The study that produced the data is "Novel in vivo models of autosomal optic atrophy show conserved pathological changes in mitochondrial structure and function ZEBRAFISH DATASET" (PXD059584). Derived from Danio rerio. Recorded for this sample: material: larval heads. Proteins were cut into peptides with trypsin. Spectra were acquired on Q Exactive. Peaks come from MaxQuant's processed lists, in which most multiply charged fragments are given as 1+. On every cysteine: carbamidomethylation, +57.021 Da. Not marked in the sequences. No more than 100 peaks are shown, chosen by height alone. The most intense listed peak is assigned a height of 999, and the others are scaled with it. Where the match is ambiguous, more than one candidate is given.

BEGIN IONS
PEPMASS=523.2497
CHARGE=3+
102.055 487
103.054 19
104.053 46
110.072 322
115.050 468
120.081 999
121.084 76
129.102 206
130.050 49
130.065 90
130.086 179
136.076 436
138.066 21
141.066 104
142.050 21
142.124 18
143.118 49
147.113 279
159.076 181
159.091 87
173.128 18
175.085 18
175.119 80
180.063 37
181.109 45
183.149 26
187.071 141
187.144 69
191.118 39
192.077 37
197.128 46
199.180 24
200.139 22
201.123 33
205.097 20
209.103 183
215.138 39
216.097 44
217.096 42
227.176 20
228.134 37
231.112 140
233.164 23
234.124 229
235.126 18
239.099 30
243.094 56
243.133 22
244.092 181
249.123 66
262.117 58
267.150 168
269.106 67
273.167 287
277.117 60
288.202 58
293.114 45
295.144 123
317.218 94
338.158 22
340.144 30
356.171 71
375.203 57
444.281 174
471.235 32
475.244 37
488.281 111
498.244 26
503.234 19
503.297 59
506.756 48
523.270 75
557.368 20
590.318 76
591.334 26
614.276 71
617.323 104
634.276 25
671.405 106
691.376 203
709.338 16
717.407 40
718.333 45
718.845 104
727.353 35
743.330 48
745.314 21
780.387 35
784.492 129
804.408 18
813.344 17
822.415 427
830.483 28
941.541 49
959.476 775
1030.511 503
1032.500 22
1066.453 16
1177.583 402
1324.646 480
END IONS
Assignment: GGEFFAHMTSWGLK (confident, 99%)
Modified residues: none
Elemental formula: C73H102N18O19S
Intensity explained: 67%
Source protein: Aerolysin-like protein (aep1, Q5CZR5)
Organism: Danio rerio
Precursor neutral mass: 1566.727 Da
Fragment annotation:
120.08	imm(F)
959.48	y_8
1030.51	y_9
102.06	imm(E)
1324.65	y_11
115.05	b_2
822.42	y_7
1177.58	y_10
110.07	imm(H)
147.11	y_1
129.10	y_1-H2O
691.38	y_6
209.10	int AH
159.08	int GE-CO
244.09	b_3
130.09	y_1-NH3
267.15	int FF-CO
187.07	int GE
295.14	int FF
718.85	y_12-NH3 2+
317.22	y_3
159.09	imm(W)
121.08	imm(F) iso1
356.17	int FAH
269.11	int HM
249.12	int EF-CO
277.12	int EF
503.30	y_4
506.76	y_9-H2O 2+
104.05	imm(M)
181.11	int AH-CO
216.10	a_3
727.35	y_12 2+
471.24	y_8-H2O 2+
340.14	int AHM
804.41	y_7-H2O